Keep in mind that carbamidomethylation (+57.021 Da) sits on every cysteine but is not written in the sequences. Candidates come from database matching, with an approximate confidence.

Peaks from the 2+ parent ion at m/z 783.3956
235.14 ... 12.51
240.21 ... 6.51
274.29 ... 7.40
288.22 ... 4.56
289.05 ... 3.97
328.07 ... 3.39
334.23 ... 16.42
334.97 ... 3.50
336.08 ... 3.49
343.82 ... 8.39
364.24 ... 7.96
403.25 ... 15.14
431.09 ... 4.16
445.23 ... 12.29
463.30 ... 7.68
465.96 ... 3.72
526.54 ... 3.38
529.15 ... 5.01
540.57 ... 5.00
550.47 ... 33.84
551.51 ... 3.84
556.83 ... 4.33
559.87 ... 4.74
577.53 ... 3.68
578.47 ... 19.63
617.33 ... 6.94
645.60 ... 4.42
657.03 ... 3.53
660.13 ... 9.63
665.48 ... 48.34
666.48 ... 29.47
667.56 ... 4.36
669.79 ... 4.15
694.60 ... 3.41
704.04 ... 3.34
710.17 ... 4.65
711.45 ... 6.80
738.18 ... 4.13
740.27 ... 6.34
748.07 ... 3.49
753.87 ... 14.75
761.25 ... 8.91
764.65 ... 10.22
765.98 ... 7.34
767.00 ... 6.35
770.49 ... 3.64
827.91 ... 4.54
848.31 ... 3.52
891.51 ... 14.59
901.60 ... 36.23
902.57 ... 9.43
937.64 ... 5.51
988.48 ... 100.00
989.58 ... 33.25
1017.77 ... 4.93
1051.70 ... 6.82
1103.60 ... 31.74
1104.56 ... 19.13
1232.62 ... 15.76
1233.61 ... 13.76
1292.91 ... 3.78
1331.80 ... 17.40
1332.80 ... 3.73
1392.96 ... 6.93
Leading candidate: SFVEDPLIDFEVR
Probability: 0.99
Alternatives: -
Modifications: none
Calculated monoisotopic mass: 1564.7773 Da
Precursor mass error: -0.4 ppm
Intensity explained: 65%
Bond coverage: 9 of 12
From protein: PDZ domain-containing protein 8 (Pdzd8, B9EJ80)
Species: Mus musculus
Termini: one end was not made by the enzyme
Residues the ladder does not order: S1-F2, V12-R13
Labelled peaks:
235.14 ... 12.51 = b_2
240.21 ... 6.51 = none
274.29 ... 7.40 = y_2
288.22 ... 4.56 = none
289.05 ... 3.97 = none
328.07 ... 3.39 = none
334.23 ... 16.42 = b_3
334.97 ... 3.50 = none
336.08 ... 3.49 = none
343.82 ... 8.39 = none
364.24 ... 7.96 = none
403.25 ... 15.14 = y_3
431.09 ... 4.16 = none
445.23 ... 12.29 = b_4-H2O
463.30 ... 7.68 = b_4
465.96 ... 3.72 = none
526.54 ... 3.38 = none
529.15 ... 5.01 = none
540.57 ... 5.00 = none
550.47 ... 33.84 = y_4
551.51 ... 3.84 = y_4 iso1
556.83 ... 4.33 = none
559.87 ... 4.74 = none
577.53 ... 3.68 = none
578.47 ... 19.63 = b_5
617.33 ... 6.94 = none
645.60 ... 4.42 = none
657.03 ... 3.53 = none
660.13 ... 9.63 = none
665.48 ... 48.34 = y_5
666.48 ... 29.47 = none
667.56 ... 4.36 = none
669.79 ... 4.15 = none
694.60 ... 3.41 = none
704.04 ... 3.34 = none
710.17 ... 4.65 = none
711.45 ... 6.80 = none
738.18 ... 4.13 = none
740.27 ... 6.34 = none
748.07 ... 3.49 = none
753.87 ... 14.75 = none
761.25 ... 8.91 = none
764.65 ... 10.22 = none
765.98 ... 7.34 = none
767.00 ... 6.35 = none
770.49 ... 3.64 = b_7-H2O
827.91 ... 4.54 = none
848.31 ... 3.52 = none
891.51 ... 14.59 = y_7
901.60 ... 36.23 = b_8
902.57 ... 9.43 = b_8 iso1
937.64 ... 5.51 = none
988.48 ... 100.00 = y_8
989.58 ... 33.25 = y_8 iso1
1017.77 ... 4.93 = none
1051.70 ... 6.82 = none
1103.60 ... 31.74 = y_9
1104.56 ... 19.13 = y_9 iso1
1232.62 ... 15.76 = y_10
1233.61 ... 13.76 = y_10 iso1
1292.91 ... 3.78 = none
1331.80 ... 17.40 = y_11
1332.80 ... 3.73 = y_11 iso1
1392.96 ... 6.93 = none

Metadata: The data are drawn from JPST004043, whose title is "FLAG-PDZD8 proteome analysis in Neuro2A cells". The sample material stems from Mus musculus. Sample details: strain: Neuro2A; material: anti-FLAG immunoprecipitate from whole cell extract; extract: anti-FLAG affinity purification, SDS-PAGE. Digestion: trypsin. Acquisition instrument: LTQ Orbitrap. MS2 resolution: low (0.5 m/z tolerance).